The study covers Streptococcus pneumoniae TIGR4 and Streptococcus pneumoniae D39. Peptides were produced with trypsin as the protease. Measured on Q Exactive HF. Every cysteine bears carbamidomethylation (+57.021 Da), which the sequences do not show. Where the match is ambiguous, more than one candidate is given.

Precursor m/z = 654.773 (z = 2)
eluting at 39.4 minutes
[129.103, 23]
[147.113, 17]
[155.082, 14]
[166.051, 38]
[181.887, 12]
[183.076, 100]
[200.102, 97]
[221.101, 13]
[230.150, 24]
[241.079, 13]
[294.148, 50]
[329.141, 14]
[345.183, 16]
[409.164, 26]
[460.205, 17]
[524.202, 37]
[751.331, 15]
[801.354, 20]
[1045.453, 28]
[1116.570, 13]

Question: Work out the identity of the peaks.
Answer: 147.113 y1 +K; 294.148 y2 +M(ox); 524.202 y4 +DD; 751.331 y6 +NL; 200.102 b2 +AQ; 329.141 b3 +E; 129.103 y1-18; 230.150 y2-64; 460.205 y4-64; 183.076 b2-17

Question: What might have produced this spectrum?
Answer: {"AQEDNNLDDM(ox)K": "confident, 99%"}

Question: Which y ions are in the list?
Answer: y1, y2, y4 and y6.

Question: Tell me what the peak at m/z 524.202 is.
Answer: What appears at m/z 524.202 is y4, namely the last 4 residues (DDMK), charge 1+.

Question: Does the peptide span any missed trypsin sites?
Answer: Missed cleavages: none.

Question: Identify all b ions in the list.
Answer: b2 and b3.